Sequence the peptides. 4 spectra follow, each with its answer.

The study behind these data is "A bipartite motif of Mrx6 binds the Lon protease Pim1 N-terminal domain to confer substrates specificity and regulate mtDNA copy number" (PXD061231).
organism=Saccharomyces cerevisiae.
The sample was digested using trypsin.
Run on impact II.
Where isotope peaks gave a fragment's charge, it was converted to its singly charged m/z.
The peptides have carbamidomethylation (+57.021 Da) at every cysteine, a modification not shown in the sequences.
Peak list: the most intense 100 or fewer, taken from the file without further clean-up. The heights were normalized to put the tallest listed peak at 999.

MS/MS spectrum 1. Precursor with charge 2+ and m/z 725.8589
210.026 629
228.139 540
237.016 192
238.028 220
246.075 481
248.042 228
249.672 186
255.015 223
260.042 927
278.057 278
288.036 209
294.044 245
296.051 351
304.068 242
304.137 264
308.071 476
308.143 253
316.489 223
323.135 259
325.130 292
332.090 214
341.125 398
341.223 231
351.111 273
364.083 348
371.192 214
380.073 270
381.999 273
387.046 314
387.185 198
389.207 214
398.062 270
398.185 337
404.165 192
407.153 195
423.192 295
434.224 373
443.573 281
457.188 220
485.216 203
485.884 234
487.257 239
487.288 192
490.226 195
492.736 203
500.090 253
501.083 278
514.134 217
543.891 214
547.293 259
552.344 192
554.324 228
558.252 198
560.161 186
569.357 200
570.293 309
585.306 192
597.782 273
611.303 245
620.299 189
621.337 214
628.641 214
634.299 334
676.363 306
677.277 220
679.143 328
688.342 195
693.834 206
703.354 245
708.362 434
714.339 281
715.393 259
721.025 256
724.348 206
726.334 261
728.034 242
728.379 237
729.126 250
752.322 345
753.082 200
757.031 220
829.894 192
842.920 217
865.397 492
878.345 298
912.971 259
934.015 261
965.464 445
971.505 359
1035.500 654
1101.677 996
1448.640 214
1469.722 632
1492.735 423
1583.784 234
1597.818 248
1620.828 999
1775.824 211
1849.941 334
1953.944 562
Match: STNLAVLEEAM[Oxidation]EK
Estimated probability: 90%
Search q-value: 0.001 | Source protein: MIOREX complex component 10 (MRX10, Q05648) | Protein's organism: Saccharomyces cerevisiae | Residues whose order the peaks leave open: S1-L4, E8-A10, M11-K13
Interpreted peaks:
423.192 → y3
487.257 → b5
752.322 → y6
865.397 → y7
971.505 → y9-CH4SO
1035.500 → y9

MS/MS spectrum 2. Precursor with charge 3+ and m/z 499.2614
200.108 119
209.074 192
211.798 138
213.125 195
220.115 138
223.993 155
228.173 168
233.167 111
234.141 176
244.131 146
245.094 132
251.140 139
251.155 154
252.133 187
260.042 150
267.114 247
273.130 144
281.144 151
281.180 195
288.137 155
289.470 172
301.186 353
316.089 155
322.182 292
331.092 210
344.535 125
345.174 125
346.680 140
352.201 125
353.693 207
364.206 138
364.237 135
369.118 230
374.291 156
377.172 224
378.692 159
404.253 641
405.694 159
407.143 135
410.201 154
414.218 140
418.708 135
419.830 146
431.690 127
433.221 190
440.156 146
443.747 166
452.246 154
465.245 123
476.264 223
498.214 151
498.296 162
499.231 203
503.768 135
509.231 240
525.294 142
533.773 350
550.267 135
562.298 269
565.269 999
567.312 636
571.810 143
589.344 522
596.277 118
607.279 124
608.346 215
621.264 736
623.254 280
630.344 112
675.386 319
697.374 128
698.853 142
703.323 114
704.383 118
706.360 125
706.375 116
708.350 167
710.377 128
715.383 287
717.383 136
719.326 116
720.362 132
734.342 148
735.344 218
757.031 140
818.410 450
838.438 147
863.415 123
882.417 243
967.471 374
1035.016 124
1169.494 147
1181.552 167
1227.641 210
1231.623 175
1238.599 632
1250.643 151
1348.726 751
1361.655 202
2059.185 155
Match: VYRGLNDLDGAFR
Estimated probability: 90%
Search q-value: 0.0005 | Source protein: Mitochondrial COX1 translation regulator PET309 (PET309, P32522) | Protein's organism: Saccharomyces cerevisiae | Residues whose order the peaks leave open: Y2-G4, D9-A11, F12-R13
Interpreted peaks:
322.182 → y2
352.201 → b6²⁺
433.221 → y4-NH3
476.264 → b4
565.269 → y5
589.344 → b5
698.853 → y12²⁺
818.410 → b7

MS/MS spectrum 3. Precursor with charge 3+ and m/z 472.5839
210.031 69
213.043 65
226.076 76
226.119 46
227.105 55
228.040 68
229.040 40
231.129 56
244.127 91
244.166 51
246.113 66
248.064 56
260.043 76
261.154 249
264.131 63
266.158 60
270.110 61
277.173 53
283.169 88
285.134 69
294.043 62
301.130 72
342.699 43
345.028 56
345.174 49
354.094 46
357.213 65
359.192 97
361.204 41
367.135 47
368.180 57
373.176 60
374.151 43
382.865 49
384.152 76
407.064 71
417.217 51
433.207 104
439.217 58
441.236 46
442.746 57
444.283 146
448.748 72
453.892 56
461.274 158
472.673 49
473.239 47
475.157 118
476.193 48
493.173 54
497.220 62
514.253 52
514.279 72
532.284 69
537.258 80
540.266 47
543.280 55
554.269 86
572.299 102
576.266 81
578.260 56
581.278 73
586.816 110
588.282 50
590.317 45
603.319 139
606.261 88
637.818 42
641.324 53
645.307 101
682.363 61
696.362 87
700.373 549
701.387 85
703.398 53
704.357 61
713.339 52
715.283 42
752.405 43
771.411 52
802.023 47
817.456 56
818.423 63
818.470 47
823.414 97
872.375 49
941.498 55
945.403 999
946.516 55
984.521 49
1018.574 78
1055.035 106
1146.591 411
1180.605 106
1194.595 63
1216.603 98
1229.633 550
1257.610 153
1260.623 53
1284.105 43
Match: SVGPEKDIESINK
Estimated probability: 99%
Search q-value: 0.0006 | Source protein: Exoribonuclease II, mitochondrial (DSS1, P39112) | Protein's organism: Saccharomyces cerevisiae | Residues whose order the peaks leave open: S1-V2, P4-E5, S10-I11, N12-K13
Interpreted peaks:
226.119 → b3-H2O
244.127 → b3
261.154 → y2
357.213 → y3-NH3
461.274 → y4
572.299 → y5-H2O
586.816 → y10²⁺
590.317 → y5
703.398 → y6
713.339 → b7
818.423 → y7
946.516 → y8
1229.633 → y11

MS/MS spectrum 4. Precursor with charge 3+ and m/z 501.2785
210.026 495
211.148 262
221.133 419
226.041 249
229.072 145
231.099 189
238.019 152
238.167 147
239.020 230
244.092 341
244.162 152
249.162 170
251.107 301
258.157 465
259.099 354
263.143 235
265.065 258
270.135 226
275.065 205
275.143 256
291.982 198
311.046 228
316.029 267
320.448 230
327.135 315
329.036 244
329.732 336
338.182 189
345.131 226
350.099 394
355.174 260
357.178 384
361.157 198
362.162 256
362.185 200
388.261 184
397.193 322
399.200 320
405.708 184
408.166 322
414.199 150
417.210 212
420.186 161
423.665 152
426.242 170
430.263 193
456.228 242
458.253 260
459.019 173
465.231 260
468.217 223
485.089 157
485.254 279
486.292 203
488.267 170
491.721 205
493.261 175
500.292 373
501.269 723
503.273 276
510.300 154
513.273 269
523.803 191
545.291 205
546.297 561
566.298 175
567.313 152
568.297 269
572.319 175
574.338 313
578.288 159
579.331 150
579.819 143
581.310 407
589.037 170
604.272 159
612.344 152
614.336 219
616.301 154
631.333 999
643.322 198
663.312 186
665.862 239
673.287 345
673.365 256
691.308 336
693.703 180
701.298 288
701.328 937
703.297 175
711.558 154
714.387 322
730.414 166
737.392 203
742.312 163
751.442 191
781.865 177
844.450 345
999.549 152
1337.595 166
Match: SSSVAIINVQDLQK
Estimated probability: 90%
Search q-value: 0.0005 | Source protein: Protein ARG5,6, mitochondrial (ARG5,6, Q01217) | Protein's organism: Saccharomyces cerevisiae | Residues whose order the peaks leave open: S1-I6, L12-K14
Interpreted peaks:
244.092 → b3-H2O
388.261 → y3
414.199 → b5-H2O
503.273 → y4
545.291 → b6
612.344 → y11-NH3²⁺
631.333 → y5
730.414 → y6
844.450 → y7
999.549 → b10